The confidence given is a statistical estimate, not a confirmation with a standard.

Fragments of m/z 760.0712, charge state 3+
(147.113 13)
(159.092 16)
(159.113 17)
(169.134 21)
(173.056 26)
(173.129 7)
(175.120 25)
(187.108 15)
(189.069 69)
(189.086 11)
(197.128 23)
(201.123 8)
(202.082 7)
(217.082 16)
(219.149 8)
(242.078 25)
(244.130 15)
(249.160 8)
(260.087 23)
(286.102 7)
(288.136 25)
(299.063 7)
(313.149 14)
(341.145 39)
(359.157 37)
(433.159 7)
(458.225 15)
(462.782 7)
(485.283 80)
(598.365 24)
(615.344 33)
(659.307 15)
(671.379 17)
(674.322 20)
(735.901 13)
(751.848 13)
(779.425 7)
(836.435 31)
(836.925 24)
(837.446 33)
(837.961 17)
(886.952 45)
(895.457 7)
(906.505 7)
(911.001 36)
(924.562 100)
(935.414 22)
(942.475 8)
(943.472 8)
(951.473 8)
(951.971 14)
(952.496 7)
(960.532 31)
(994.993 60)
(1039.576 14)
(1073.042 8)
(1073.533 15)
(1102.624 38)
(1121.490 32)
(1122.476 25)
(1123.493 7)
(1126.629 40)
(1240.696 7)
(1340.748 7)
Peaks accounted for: 147.113 y1 +K, 615.344 y6, 906.505 y8 +YK, 1102.624 y10 +PV, 911.001 y16^2, 960.532 y17^2 +V, 173.056 b1 +(+43.01)-E, 260.087 b2 +S, 359.157 b3 +V, 458.225 b4 +V, 779.425 y14-NH3^2, 242.078 b2-H2O, 341.145 b3-H2O
Rank 1: (+43.01)-ESVVFVQTDKPVYKPGQSVK - 40%; none of these - 60%
Precursor neutral mass: 2277.192 Da

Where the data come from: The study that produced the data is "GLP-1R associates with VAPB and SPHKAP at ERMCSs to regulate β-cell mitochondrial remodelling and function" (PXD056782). Origin (species): Rattus norvegicus. Experimental condition: material: beta cell line (insulinoma cells); extract: anti-FLAG co-immunoprecipitate, on-bead tryptic digest. The peptides result from digestion with trypsin. Recorded with HCD fragmentation (instrument: Q Exactive).